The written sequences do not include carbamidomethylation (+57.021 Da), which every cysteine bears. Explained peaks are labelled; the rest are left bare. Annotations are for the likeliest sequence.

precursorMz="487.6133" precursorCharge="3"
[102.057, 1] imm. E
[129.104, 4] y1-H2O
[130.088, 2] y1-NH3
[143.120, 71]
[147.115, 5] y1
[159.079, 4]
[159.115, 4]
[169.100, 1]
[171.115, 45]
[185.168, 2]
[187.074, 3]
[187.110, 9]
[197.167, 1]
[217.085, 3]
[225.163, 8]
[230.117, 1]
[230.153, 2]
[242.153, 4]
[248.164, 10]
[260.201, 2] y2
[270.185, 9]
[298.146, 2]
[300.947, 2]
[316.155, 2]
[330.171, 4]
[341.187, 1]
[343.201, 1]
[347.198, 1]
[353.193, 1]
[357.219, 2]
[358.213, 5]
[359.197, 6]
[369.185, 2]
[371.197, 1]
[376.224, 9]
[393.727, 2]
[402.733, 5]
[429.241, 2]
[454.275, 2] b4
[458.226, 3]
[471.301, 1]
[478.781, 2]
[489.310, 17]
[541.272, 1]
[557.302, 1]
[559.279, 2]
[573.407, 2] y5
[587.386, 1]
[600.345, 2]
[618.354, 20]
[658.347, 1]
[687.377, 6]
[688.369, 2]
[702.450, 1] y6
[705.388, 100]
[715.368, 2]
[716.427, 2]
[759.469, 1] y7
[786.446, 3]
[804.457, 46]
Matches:
#1 KPVEM(ox)TGESLIIK (prob. 0.90)
Modified residues: oxidation on M5
Formula: C64H113N15O21S
Calculated monoisotopic mass: 1459.7956 Da
Explained intensity: 5%
Stretches of unproven order: K1-E4, M5-T6, S9-I11

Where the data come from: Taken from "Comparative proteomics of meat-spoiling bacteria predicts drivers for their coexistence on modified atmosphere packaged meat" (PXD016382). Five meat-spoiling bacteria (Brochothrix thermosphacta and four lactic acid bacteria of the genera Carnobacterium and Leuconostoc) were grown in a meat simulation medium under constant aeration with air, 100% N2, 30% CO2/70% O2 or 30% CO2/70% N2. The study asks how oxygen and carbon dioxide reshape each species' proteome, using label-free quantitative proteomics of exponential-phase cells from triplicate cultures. The sample: material: bacterial cells; medium: meat simulation medium; time: exponential growth phase. The proteins were cleaved with trypsin. Acquisition details: instrument Q Exactive HF-X, fragmentation HCD.